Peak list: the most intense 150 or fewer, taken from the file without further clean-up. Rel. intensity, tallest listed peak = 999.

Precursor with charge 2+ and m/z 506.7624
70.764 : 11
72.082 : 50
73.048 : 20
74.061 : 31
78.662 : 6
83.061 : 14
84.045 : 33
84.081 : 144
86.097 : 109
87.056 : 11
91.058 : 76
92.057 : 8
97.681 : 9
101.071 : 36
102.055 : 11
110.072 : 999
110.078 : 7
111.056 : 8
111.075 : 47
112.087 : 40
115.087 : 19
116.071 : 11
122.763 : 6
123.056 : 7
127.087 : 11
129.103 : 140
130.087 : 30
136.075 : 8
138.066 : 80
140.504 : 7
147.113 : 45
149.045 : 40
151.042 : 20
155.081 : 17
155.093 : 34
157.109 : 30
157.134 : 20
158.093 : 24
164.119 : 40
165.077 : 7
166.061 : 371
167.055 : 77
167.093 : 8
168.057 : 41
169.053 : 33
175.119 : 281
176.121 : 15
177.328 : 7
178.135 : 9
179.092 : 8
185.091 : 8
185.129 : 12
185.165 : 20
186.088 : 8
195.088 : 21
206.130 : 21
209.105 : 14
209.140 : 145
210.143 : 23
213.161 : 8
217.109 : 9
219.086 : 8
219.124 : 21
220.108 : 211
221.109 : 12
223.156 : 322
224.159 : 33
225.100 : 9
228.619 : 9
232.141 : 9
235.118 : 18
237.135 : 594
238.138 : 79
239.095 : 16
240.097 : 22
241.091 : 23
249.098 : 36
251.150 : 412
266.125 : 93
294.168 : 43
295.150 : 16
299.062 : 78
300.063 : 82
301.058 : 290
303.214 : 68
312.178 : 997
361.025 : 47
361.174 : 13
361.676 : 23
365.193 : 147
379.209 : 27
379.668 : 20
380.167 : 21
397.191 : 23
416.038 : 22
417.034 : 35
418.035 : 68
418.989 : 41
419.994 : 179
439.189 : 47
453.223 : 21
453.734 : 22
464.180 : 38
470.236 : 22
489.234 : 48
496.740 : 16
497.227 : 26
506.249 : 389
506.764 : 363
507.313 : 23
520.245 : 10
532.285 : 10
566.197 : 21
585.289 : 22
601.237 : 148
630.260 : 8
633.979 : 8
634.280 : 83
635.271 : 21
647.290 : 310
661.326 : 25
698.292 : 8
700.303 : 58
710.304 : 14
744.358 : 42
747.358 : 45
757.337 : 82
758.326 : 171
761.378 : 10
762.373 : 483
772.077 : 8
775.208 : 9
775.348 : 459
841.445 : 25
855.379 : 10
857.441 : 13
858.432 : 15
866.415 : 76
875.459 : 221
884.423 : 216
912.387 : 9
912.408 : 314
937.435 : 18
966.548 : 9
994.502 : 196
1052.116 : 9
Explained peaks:
147.113	y1 +K
303.214	y2 +R
532.285	y4 +ND
661.326	y5 +E
762.373	y6 +T
875.459	y7 +L
251.150	b2 +HL
710.304	b6
866.415	b7 +R
129.103	y1-18
130.087	y1-17
744.358	y6-18
857.441	y7-18
858.432	y7-17
223.156	a2
506.764	precursor(2+)
74.061	Imm-T
84.045	Imm-E-18
84.081	Imm-K-17
86.097	Imm-L/I
87.056	Imm-N
102.055	Imm-E
110.072	Imm-H
112.087	Imm-R-17
111.075	Imm-H iso1
224.159	a2 iso1
Best match: HLTENDRK (confidence 98%)
Modified residues: none
Elemental formula: C41H69N15O15
Bonds covered: 6 of 7
Neutral mass: 1011.510 Da

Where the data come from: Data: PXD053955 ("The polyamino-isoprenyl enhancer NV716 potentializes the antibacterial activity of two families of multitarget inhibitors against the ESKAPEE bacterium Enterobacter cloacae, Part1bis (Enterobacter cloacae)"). Organism of origin: Enterobacter cloacae. The digesting enzyme was trypsin. MS used: Q Exactive Plus. Fragment m/z values are singly charged equivalents where a charge could be assigned, and as recorded otherwise.